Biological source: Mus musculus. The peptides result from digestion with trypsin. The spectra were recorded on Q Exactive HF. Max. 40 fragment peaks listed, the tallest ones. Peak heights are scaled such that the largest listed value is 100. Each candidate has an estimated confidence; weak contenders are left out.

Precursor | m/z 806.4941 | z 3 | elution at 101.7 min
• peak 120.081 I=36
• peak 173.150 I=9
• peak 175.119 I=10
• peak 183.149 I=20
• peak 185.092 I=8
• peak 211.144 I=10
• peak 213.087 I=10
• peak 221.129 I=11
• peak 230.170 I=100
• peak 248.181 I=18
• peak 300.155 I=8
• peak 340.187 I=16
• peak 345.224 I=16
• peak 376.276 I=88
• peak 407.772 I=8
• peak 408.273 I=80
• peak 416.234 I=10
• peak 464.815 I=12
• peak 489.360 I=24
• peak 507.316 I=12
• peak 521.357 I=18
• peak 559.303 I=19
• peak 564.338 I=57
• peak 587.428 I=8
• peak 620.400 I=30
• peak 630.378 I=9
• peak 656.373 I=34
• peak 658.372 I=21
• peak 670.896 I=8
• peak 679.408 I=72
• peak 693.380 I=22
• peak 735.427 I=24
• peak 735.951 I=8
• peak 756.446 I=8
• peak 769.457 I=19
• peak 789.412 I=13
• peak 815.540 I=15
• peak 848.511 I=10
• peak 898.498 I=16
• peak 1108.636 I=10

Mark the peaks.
[(230.170, "cleaved tag"), (376.276, "y1+"), (408.273, "b3++"), (464.815, "b4++"), (489.360, "y2+"), (521.357, "b5++"), (587.428, "b1+"), (620.400, "y3+"), (670.896, "b8-NH3++"), (679.408, "b8++"), (735.427, "y4+"), (735.951, "b9++"), (815.540, "b3+"), (848.511, "y5+")]

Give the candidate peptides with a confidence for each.
(tmt)-K(tmt)LDILSNDLVIN(deam)MLK(tmt) (very strong, 99%)

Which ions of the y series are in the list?
y1, y2, y3, y4 and y5.

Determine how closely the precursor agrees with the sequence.
The theoretical value, m/z 806.4934, yields a relative error of +0.9 ppm.

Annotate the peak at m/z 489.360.
m/z 489.360 represents y2+, namely the last 2 residues (LK), charge 1+.

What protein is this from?
Fructose-1,6-bisphosphatase 1 (Fbp1, Q9QXD6), residues 73 to 87 (not unique: other genes encoding it, 1).